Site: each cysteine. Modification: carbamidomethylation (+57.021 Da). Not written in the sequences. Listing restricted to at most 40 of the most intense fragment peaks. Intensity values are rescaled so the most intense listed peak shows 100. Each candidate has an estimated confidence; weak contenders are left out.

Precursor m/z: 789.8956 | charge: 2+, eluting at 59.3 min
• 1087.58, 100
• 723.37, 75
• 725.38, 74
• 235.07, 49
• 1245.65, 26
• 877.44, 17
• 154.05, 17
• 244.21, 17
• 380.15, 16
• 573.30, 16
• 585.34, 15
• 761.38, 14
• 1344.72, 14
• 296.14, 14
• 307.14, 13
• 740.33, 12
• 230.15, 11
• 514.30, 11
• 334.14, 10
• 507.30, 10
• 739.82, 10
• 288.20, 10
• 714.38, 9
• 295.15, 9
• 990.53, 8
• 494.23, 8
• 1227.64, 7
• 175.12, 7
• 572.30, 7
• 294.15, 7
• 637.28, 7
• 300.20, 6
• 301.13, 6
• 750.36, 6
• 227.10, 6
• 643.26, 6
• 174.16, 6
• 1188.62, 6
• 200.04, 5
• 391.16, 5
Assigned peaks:
1087.58,y9
235.07,b2
1245.65,y11
877.44,y7
585.34,y5
1344.72,y12
514.30,y4
334.14,b3
288.20,y2
714.38,y6
990.53,y8
1227.64,y11-H2O
175.12,y1
227.10,int(PE)
1188.62,y10
391.16,b4
Top candidate: SM[Oxidation]VGTPLYEAPEIR (0.99)
Mods: oxidation on M2 | Calculated mass: 1577.7759 Da | Explained intensity: 45% | Protein: Protein kinase domain containing protein (EHI_111230, C4M5H2) | Protein positions: 464-477 | Taxon: Entamoeba histolytica | Order not fixed by the main ion series: S1-M2, P11-E12

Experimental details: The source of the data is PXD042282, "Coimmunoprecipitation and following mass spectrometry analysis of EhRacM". Species sampled: Entamoeba histolytica HM-1:IMSS. DSP crosslinking, anti-HA agarose immunoprecipitation, HA-peptide elution; SP3 cleanup, reduction/alkylation, on-bead trypsin digestion; nanoLC C18 reverse-phase, Orbitrap Fusion Lumos DDA with HCD; Mascot/Scaffold search. Conditions of this sample: strain: HM-1:IMSS; material: trophozoites; genotype: HA-EhRacM overexpression; treatment: DSP crosslinking; medium: BIS medium; extract: anti-HA co-immunoprecipitation eluate. The sample was digested using trypsin. Instrument = Orbitrap Fusion Lumos.